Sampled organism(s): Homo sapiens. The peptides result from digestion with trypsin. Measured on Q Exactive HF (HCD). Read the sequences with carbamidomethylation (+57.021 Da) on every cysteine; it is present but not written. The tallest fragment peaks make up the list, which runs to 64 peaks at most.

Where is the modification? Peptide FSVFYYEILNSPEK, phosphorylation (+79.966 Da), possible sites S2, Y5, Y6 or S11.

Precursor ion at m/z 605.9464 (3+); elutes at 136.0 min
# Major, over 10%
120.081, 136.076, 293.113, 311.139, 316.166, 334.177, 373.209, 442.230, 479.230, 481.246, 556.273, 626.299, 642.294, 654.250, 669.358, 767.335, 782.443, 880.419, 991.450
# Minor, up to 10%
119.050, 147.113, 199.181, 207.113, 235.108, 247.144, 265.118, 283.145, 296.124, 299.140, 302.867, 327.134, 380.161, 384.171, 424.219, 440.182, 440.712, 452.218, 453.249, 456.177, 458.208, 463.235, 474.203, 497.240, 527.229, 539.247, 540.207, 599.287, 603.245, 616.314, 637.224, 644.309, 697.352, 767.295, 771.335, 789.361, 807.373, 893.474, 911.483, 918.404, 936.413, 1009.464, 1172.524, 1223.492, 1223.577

site: S11 | peptide: FSVFYYEILNS[+79.9663]PEK. What is seen for y5 at 654.250, y6 at 767.335 and y7 at 880.419 fits S11 and does not fit Y6. Judged by y5 at 654.250, y6 at 767.335 and y7 at 880.419, the fit is to S11 and not to Y5. Localization to S11 is in line with y5 at 654.250, y6 at 767.335 and y7 at 880.419; localization to S2 is not.

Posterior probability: 0.99
Interpreted peaks:
* 120.08 = Imm-F
* 136.08 = Imm-Y
* 147.11 = y1
* 207.11 = a2
* 235.11 = b2
* 247.14 = internal VF
* 265.12 = internal YE-CO
* 283.15 = internal FY-CO
* 293.11 = internal YE
* 299.14 = internal YY-CO
* 311.14 = internal FY
* 316.17 = b3-H2O
* 327.13 = internal YY
* 334.18 = b3
* 373.21 = y3
* 384.17 = y6^2
* 440.71 = y7^2
* 442.23 = y4-H3PO4
* 453.25 = a4
* 456.18 = internal YYE
* 463.24 = b4-H2O
* 474.20 = internal FYY
* 481.25 = b4
* 497.24 = internal SVFY
* 540.21 = y4
* 556.27 = y5-H3PO4
* 603.25 = internal FYYE
* 616.31 = a5
* 626.30 = b5-H2O
* 637.22 = y5-NH3
* 644.31 = b5
* 654.25 = y5
* 669.36 = y6-H3PO4
* 767.34 = y6
* 782.44 = y7-H3PO4
* 789.36 = b6-H2O
* 807.37 = b6
* 880.42 = y7
* 911.48 = y8-H3PO4
* 918.40 = b7-H2O
* 936.41 = b7
* 991.45 = y8-H2O
* 1009.46 = y8
* 1172.52 = y9